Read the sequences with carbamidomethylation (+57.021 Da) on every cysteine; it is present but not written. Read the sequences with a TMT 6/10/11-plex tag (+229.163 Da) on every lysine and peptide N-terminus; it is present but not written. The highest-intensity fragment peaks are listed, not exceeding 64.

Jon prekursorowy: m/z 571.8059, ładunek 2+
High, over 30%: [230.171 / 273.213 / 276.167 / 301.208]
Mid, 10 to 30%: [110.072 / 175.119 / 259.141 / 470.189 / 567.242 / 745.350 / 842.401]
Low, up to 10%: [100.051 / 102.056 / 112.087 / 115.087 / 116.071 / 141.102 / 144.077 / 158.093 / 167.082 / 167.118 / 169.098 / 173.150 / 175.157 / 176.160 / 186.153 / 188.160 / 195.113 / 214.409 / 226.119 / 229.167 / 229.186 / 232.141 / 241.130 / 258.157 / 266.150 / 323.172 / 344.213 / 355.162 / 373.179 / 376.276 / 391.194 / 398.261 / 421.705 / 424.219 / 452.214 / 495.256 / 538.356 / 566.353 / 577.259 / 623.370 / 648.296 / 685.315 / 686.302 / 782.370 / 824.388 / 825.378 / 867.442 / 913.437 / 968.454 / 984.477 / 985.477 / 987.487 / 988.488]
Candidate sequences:
1. APPAGEDTR: 99%
PTMs: only the fixed ones | Calculated monoisotopic mass: 1141.5930 Da | Precursor mass error: +3.7 ppm | Matched intensity: 79% | Bonds covered: 8 of 8 | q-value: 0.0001 | Source protein: Tripartite motif-containing protein 72 (Trim72, Q1XH17) | Protein positions: 318-326 | Protein's organism: Mus musculus | Neutral mass: 1141.597 Da | Order taken from the database: none
Fragment annotation:
| m/z | ion |
|---|---|
| 175.119 | y1 |
| 276.167 | y2 |
| 391.194 | y3 |
| 577.259 | y5 |
| 648.296 | y6 |
| 745.350 | y7 |
| 373.179 | y7++ |
| 842.401 | y8 |
| 421.705 | y8++ |
| 301.208 | b1 |
| 398.261 | b2 |
| 566.353 | b4 |
| 623.370 | b5 |
| 867.442 | b7 |
| 158.093 | y1-NH3 |
| 258.157 | y2-H2O |
| 259.141 | y2-NH3 |
| 824.388 | y8-H2O |
| 825.378 | y8-NH3 |
| 273.213 | a1 |
| 538.356 | a4 |
| 141.102 | PA-CO internal |
| 167.118 | PP-CO internal |
| 169.098 | PA internal |
| 195.113 | PP internal |
| 226.119 | PAG internal |
| 266.150 | PPA internal |
| 323.172 | PPAG internal |
| 355.162 | PAGE internal |
| 452.214 | PPAGE internal |
| 470.189 | PAGED internal |
| 567.242 | PPAGED internal |
| 102.056 | imm(E) |
| 112.087 | imm(R-NH3) |
| 230.171 | tag ion |

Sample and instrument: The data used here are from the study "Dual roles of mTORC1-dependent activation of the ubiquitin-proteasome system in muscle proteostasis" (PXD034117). Biological source: Mus musculus. Protease for the digest: trypsin. Acquired on Q Exactive HF.